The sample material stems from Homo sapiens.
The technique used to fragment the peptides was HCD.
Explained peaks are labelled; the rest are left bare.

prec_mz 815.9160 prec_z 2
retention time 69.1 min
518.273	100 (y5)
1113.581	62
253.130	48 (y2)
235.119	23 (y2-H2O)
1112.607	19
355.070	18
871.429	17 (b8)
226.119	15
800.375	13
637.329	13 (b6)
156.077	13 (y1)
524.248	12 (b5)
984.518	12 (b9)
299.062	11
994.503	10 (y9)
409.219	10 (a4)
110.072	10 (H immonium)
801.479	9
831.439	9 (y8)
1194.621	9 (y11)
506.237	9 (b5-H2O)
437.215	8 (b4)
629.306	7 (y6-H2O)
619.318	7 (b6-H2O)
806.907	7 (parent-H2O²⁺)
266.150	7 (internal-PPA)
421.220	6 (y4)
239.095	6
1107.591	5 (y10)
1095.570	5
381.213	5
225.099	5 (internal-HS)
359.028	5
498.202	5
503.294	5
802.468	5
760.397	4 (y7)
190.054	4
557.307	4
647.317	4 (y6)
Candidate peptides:
* IADHSLYALEPPAPH (0.99)
Mods: none | Chemical formula: C75H111N19O22 | Theoretical neutral mass: 1629.8151 Da | Precursor error: +1.4 ppm | Protein's organism: Homo sapiens | Observed mass: 1629.817 Da